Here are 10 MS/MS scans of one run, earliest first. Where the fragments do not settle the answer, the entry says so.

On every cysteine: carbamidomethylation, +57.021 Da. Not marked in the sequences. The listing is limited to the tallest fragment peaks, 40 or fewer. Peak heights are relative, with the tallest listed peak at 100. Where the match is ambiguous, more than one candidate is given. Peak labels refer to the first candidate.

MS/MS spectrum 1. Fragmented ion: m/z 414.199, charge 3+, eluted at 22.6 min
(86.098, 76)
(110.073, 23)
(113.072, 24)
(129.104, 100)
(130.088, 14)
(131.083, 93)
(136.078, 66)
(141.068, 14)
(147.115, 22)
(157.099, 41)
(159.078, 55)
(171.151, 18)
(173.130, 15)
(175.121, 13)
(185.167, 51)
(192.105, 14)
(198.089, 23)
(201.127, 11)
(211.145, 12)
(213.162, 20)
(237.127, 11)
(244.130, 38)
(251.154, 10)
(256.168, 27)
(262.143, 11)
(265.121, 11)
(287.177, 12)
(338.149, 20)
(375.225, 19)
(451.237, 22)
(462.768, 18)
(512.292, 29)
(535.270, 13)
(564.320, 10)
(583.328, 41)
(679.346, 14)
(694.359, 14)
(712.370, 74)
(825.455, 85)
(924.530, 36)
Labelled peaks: nothing assigned
Peptide matches: not identified
Measured neutral mass: 1239.575 Da

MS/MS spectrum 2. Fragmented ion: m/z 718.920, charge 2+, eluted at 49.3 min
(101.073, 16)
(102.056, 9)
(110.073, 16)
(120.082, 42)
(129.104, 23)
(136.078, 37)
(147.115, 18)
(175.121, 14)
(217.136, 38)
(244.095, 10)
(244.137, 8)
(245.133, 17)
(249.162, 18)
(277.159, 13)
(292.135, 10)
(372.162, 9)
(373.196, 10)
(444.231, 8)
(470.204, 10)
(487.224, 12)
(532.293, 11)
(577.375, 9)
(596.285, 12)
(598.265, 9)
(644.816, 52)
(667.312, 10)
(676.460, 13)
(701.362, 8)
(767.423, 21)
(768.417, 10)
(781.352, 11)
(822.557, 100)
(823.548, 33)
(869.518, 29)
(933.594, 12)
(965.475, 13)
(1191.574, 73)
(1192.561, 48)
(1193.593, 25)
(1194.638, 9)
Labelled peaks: 147.115 = y1 +K, 822.557 = y8, 487.224 = b5, 129.104 = y1-H2O, 933.594 = y9-NH3, 102.056 = imm E
Peptide matches:
  SGVNEQPPVVLAVK, probability 40%
  something unlisted, probability 60%
Measured neutral mass: 1435.825 Da

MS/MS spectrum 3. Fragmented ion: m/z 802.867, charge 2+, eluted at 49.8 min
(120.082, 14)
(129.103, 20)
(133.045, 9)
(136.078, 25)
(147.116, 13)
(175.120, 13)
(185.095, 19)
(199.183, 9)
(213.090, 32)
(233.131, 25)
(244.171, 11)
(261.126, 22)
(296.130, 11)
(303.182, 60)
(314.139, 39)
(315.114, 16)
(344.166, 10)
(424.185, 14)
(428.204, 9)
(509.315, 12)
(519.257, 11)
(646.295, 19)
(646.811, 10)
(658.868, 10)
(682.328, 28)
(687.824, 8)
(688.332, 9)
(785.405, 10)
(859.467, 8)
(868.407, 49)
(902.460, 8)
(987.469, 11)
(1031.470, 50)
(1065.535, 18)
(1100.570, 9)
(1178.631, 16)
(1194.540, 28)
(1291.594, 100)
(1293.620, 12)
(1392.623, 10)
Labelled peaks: 175.120 = y1 +R, 303.182 = y2 +Q, 519.257 = y4 +TD, 682.328 = y5 +Y, 868.407 = y6 +W, 1031.470 = y7 +Y, 1194.540 = y8 +Y, 1291.594 = y9 +P, 646.295 = y9^2+, 1392.623 = y10 +T, 213.090 = b2 +DP, 314.139 = b3 +T, 687.824 = y10-H2O^2+, 296.130 = b3-H2O, 185.095 = a2, 233.131 = PY-CO internal, 261.126 = PY internal, 136.078 = imm Y, 688.332 = y10-H2O^2+ isotope
Peptide matches:
  DPTPYYWYTDQR, probability 99%
Formula: C75H97N17O23; Calculated mass: 1603.6943 Da; Measured neutral mass: 1603.719 Da; Order not fixed by the main ion series: D1-P2, T9-D10

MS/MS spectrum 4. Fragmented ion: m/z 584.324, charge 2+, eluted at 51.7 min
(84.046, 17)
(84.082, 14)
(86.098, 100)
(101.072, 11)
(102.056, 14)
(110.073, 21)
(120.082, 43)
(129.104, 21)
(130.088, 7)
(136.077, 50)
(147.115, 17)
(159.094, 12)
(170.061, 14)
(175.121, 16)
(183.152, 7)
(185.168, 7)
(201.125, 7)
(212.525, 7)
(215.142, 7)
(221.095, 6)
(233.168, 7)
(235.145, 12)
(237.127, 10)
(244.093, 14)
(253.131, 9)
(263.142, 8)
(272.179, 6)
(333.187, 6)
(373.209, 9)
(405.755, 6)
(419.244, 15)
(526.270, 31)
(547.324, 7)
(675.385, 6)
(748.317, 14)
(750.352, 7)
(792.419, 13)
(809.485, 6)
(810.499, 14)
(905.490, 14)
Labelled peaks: 175.121 = y1 +R, 333.187 = y3 +SA, 792.419 = y7, 905.490 = y8 +I, 263.142 = b2 +YV, 235.145 = a2, 84.046 = imm Q-NH3, 86.098 = imm L/I, 101.072 = imm Q, 136.077 = imm Y
Peptide matches:
  YVISQMLSAR, probability 45%
  something unlisted, probability 55%
Measured neutral mass: 1166.633 Da

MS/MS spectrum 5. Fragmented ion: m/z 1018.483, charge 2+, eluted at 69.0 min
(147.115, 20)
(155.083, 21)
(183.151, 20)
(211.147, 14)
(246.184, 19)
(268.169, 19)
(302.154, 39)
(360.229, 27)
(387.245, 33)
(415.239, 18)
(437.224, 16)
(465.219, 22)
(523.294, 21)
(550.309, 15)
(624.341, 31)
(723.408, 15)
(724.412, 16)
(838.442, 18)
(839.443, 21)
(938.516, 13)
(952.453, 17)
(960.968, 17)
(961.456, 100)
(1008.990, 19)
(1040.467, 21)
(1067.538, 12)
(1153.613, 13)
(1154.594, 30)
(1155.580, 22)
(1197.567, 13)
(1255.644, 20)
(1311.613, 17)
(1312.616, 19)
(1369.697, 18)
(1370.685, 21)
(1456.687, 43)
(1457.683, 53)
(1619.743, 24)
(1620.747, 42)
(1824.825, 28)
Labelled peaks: 147.115 = y1 +K, 246.184 = y2 +V, 360.229 = y3 +N, 523.294 = y4 +Y, 624.341 = y5 +T, 960.968 = y15^2+, 1456.687 = y12-NH3, 952.453 = y15-NH3^2+, 1457.683 = y12-NH3 isotope
Peptide matches:
  NYFHYNQSYPPTYNVK at M+1, probability 30%
  N[Deamidated]YFHYNQSYPPTYNVK, probability 30%
  NYFHYN[Deamidated]QSYPPTYNVK, probability 20%
  NYFHYNQ[Deamidated]SYPPTYNVK, probability 5%
Measured neutral mass: 2034.951 Da (M+1 peak)

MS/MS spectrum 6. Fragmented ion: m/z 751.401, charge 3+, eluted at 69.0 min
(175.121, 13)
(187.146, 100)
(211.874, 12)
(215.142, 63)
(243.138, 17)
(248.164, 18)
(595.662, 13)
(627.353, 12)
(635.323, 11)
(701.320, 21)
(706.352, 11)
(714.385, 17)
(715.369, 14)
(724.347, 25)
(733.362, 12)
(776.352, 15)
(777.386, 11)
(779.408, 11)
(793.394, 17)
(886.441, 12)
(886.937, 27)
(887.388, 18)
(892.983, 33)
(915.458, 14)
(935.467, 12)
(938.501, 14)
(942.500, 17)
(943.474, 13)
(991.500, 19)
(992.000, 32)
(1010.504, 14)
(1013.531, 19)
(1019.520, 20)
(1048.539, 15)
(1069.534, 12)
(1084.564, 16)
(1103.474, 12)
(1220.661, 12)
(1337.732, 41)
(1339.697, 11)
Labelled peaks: 248.164 = y2 +TK, 627.353 = y5 +HIE, 714.385 = y6 +S, 942.500 = y8 +DL, 1013.531 = y9 +A, 1084.564 = y10 +A, 1337.732 = y13 +PGV, 1019.520 = y19^2+, 215.142 = b2 +TL, 915.458 = b8, 1069.534 = b10 +PG, 938.501 = b18^2+, 779.408 = y15-H2O^2+, 1010.504 = y19-H2O^2+, 187.146 = a2, 243.138 = IE internal
Peptide matches:
  TLYDIAHTPGVAADLSHIETK, probability 99%
Formula: C100H158N26O33; Calculated mass: 2251.1485 Da; Measured neutral mass: 2251.181 Da; Order not fixed by the main ion series: T1-L2, Y3-T8, P9-G10, D14-L15, H17-I18, T20-K21

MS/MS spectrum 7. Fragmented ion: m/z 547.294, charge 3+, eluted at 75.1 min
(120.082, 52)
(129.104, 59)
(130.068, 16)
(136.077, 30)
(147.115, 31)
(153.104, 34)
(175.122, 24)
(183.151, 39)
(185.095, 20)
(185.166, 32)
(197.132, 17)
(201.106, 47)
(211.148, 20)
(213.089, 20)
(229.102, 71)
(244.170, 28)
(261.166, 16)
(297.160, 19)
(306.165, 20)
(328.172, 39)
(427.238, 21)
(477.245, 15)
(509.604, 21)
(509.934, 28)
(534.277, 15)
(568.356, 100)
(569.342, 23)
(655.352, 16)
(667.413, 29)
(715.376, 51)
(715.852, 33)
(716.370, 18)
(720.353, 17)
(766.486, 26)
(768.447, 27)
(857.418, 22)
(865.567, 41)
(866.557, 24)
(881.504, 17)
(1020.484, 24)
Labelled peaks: 175.122 = y1 +R, 306.165 = y2 +M, 534.277 = y4 +VE, 720.353 = y5 +W, 857.418 = y6 +H, 1020.484 = y7 +Y, 715.376 = y11^2+, 477.245 = y11^3+, 211.148 = b2 +LP, 183.151 = a2, 136.077 = imm Y
Peptide matches:
  LPPAQLYHWVEMR, probability 98%
Formula: C77H114N20O18S; Calculated mass: 1638.8341 Da; Measured neutral mass: 1638.860 Da; Order not fixed by the main ion series: L1-P2, P3-L6, V10-E11

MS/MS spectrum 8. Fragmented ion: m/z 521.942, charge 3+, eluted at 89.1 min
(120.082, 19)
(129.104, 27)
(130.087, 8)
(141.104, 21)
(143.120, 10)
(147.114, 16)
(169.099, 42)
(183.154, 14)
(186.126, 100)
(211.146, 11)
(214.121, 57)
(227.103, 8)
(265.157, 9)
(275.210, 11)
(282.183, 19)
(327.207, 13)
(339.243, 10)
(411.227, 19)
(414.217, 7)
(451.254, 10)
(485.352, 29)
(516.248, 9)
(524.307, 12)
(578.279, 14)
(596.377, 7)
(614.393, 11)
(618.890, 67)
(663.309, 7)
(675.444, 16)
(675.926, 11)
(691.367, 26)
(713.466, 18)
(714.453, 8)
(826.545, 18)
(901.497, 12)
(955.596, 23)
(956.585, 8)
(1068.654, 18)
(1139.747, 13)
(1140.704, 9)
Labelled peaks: 147.114 = y1 +K, 578.279 = y4 +NWM, 691.367 = y5 +L, 901.497 = y7 +PL, 451.254 = y7^2+, 663.309 = b5, 129.104 = y1-H2O, 130.087 = y1-NH3, 516.248 = b4-H2O, 120.082 = imm F
Peptide matches:
  EKEFEPLLNWMK, probability 90%
Formula: C73H110N16O20S; Calculated mass: 1562.7803 Da; Measured neutral mass: 1562.804 Da; Order not fixed by the main ion series: E1-E5, P6-L7, N9-M11

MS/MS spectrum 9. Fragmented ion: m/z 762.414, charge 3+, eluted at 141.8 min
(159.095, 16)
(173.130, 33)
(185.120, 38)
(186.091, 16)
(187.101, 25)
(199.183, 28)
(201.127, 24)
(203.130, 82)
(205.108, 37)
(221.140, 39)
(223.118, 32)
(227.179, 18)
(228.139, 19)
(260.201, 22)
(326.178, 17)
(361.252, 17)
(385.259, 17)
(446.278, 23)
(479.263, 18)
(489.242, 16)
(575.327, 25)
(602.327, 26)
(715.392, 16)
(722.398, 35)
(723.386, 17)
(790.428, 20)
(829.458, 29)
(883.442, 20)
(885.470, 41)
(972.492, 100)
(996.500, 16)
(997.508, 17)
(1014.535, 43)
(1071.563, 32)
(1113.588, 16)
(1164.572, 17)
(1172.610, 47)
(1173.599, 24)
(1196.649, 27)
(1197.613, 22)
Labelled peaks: 260.201 = y2 +LK, 446.278 = y3 +W, 575.327 = y4 +E, 722.398 = y5 +F, 885.470 = y6 +Y, 972.492 = y7 +S, 1071.563 = y8 +V, 1172.610 = y9 +T, 326.178 = b3 +IPD, 602.327 = b5 +LY, 829.458 = b7 +LN, 1014.535 = b10 +AGG, 1113.588 = b11 +V, 997.508 = b10-NH3, 1196.649 = b12-H2O, 1197.613 = b12-NH3, 173.130 = VT-CO internal, 186.091 = NA internal, 201.127 = VT internal, 228.139 = LN internal, 489.242 = PDLY internal, 159.095 = imm W
Peptide matches:
  IPDLYLNAGGVTVSYFEWLK, probability 99%
Formula: C110H161N23O30; Calculated mass: 2284.1780 Da; Measured neutral mass: 2284.220 Da; Order not fixed by the main ion series: I1-D3, L4-Y5, L6-N7, A8-G10, L19-K20

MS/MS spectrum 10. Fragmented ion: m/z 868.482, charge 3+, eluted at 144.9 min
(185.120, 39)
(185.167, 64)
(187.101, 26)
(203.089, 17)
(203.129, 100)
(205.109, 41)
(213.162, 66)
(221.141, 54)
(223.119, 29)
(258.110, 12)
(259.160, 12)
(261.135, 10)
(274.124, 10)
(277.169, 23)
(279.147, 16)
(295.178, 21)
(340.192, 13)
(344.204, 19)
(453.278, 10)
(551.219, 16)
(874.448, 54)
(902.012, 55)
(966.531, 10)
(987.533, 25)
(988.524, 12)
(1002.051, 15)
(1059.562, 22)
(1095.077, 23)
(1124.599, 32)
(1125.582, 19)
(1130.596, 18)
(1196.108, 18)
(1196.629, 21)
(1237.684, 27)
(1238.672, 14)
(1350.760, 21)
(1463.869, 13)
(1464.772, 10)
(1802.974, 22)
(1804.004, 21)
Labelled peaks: 551.219 = y4, 874.448 = y7 +PLL, 987.533 = y8 +L, 1124.599 = y9 +H, 1237.684 = y10 +L, 1350.760 = y11 +I, 1802.974 = y15, 902.012 = y15^2+, 966.531 = y16^2+ +E, 1002.051 = y17^2+ +A, 1059.562 = y18^2+ +D, 1095.077 = y19^2+ +A, 1130.596 = y20^2+ +A, 1196.108 = y21^2+ +M, 213.162 = b2 +IV, 344.204 = b3 +M, 185.167 = a2, 203.089 = MA internal, 258.110 = AAD internal, 274.124 = LC internal, 340.192 = EPL internal
Peptide matches:
  IVMAADAEPLEIILHLPLLCEDK, probability 99%
Formula: C117H195N27O35S2; Calculated mass: 2602.3750 Da; Measured neutral mass: 2602.424 Da; Order not fixed by the main ion series: I1-V2, P9-I12, P17-L19, C20-K23

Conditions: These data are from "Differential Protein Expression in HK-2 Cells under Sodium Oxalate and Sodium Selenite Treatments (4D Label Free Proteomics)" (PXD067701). Source species: Homo sapiens. The sample: strain: HK-2; material: cells; treatment: sodium oxalate. Proteins were subjected to digestion with trypsin. Note that the data were acquired on Q Exactive with HCD fragmentation.